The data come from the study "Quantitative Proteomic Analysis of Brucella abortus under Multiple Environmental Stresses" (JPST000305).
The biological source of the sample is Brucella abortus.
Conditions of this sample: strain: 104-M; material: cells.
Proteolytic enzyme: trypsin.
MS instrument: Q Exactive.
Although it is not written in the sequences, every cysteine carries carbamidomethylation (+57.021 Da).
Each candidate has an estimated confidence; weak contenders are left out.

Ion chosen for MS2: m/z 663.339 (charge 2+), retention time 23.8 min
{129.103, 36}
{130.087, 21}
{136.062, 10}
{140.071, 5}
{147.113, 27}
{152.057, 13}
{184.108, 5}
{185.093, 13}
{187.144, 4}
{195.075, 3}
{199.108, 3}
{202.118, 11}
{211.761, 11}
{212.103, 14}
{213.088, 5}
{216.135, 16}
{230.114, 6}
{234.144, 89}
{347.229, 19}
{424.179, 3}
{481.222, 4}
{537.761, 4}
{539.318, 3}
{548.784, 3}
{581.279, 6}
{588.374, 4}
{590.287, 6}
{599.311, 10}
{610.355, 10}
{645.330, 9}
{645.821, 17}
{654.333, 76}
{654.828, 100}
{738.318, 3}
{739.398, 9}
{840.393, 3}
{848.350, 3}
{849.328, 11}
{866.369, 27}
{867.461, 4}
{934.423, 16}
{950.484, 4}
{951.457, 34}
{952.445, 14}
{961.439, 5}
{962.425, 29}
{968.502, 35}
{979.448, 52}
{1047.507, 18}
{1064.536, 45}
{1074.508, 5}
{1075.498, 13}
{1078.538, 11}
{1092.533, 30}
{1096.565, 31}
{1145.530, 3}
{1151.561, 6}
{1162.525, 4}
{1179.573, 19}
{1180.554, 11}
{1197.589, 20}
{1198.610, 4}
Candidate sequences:
- QTQTQEAGIISK with a sodium ion in place of a proton (+21.982 Da) (unlocalised) (prob. 0.90)
Source protein: Large ribosomal subunit protein uL24 (rplX, Q57CR9)
Residues: 48-59
Neutral mass: 1324.663 Da
Fragment matches:
m/z 654.83: p-17(2+)
m/z 234.14: y2
m/z 654.33: p-18(2+)
m/z 979.45: b9
m/z 1064.54: a10
m/z 129.10: y1-18
m/z 968.50: y9
m/z 951.46: a9
m/z 1096.57: y10
m/z 1092.53: b10
m/z 962.43: b9-17
m/z 147.11: y1
m/z 866.37: b8
m/z 130.09: y1-17
m/z 347.23: y3
m/z 1179.57: b11
m/z 216.14: y2-18
m/z 212.10: b2-18
m/z 1075.50: b10-17
m/z 1078.54: y10-18
m/z 202.12: a2
m/z 849.33: b8-17
m/z 599.31: y11(2+)
m/z 739.40: y7
m/z 230.11: b2
m/z 213.09: b2-17
m/z 1074.51: b10-18
m/z 961.44: b9-18
m/z 867.46: y8
m/z 950.48: y9-18
m/z 1162.53: b11-17
m/z 588.37: y6
m/z 548.78: y10(2+)
m/z 848.35: b8-18
m/z 738.32: b6